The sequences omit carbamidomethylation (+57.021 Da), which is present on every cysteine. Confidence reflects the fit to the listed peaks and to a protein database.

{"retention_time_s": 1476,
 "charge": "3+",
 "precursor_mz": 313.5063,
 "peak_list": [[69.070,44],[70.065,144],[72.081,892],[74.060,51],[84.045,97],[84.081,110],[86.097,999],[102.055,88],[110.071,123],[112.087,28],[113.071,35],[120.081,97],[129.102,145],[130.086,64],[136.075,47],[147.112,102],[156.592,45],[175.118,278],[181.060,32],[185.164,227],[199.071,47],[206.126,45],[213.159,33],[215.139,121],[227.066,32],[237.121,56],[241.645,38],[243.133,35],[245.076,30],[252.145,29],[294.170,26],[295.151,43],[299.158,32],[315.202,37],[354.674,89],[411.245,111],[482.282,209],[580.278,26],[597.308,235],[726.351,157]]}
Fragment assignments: 175.118 -> y1+, 156.592 -> y2++, 411.245 -> y3+, 206.126 -> y3++, 482.282 -> y4+, 241.645 -> y4++, 597.308 -> y5+, 299.158 -> y5++, 726.351 -> y6+, 213.159 -> b2+, 295.151 -> y2-NH3+, 580.278 -> y5-NH3+, 354.674 -> y6-H2O++, 185.164 -> a2+, 215.139 -> int(IE-CO), 227.066 -> int(ED-H2O), 243.133 -> int(IE), 245.076 -> int(ED), 72.081 -> imm. V, 84.045 -> imm. E-H2O, 86.097 -> imm. L/I, 102.055 -> imm. E, 110.071 -> imm. H, 112.087 -> imm. R-NH3
Suggested sequence: VIEDAVHR
Probability: 99%
Next best: none
Theoretical neutral mass: 937.4981 Da | Precursor mass error: -1.1 ppm | Share of listed intensity explained: 79% | Backbone bonds with an ion: 6 of 7 | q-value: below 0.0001 | Protein's organism: Mytilus edulis | Measured neutral mass: 937.497 Da | Stretches of unproven order: V1-I2

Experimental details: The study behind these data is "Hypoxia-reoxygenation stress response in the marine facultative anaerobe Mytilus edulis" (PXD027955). Sample origin: Mytilus edulis. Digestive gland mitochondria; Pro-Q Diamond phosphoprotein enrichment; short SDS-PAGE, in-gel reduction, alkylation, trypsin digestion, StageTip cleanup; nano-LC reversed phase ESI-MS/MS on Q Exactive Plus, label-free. Sample details: material: digestive gland mitochondria; extract: phosphoprotein enrichment; treatment: hypoxia-reoxygenation (10 min anoxia, 15 min reoxygenation). Protease: trypsin.